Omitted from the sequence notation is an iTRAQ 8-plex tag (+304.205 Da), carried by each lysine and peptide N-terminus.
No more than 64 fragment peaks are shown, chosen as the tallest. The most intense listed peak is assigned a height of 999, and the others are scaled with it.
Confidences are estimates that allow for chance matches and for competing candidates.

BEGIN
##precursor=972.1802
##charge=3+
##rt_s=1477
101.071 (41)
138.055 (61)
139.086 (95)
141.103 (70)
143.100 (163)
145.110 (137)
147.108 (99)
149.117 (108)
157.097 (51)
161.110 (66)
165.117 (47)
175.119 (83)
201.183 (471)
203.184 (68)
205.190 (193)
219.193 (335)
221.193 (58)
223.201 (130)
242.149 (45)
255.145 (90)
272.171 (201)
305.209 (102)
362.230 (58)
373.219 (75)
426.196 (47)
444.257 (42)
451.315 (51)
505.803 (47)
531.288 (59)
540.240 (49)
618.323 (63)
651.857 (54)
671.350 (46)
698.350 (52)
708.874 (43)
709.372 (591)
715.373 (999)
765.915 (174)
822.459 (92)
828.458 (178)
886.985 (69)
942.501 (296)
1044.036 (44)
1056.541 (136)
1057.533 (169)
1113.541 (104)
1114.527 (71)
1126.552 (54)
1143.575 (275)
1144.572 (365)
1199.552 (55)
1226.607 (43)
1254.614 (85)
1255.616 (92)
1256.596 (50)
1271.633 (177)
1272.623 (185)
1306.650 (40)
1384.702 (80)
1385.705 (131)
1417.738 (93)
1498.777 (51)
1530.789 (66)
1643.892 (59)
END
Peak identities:
- y1, 175.119
- y2, 272.171
- y3, 373.219
- y4, 444.257
- y5, 531.288
- y6, 618.323
- y7, 715.373
- y8, 828.458
- y9, 942.501
- y10, 1056.541
- y11, 1143.575
- y12, 1271.633
- y13, 1384.702
- b1, 362.230
- b4++, 505.803
- b6++, 651.857
- b7, 1417.738
- b7++, 709.372
- b8++, 765.915
- b9, 1643.892
- b9++, 822.459
- b13++, 1044.036
- y2-NH3, 255.145
- y7-NH3, 698.350
- y11-NH3, 1126.552
- y12-NH3, 1254.614
- int. LQ, 242.149
- imm Q, 101.071
- whole tag, 305.209
- y11 M+1, 1144.572
- y12-NH3 M+1, 1255.616
- y13 M+1, 1385.705
Sequence: GKSEYEDILQSNNLPSSATPR
Match probability: 0.99
Modifications: only the fixed ones | Formula: C111[13C]14H204N34[15N]2O43 | Explained intensity: 60% | Backbone bonds with an ion: 17 of 20 | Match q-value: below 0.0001 | From protein: Zgc:152830 (A0A3Q1FQX3) | Organism: Acanthochromis polyacanthus | Observed mass: 2913.519 Da | Order taken from the database: K2-E4, Y5-E6

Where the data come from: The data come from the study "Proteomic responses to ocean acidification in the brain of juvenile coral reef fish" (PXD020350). The specimen is from Acanthochromis polyacanthus. The sample: material: whole brain; time: juvenile, 5 weeks old; extract: protein, tryptic peptides, SCX fractionated; mixed channels: control and elevated CO2 (short-term, long-term, inter-generational) for sensitive and tolerant parental phenotypes. The protease here was trypsin. The spectra were recorded on Q Exactive HF.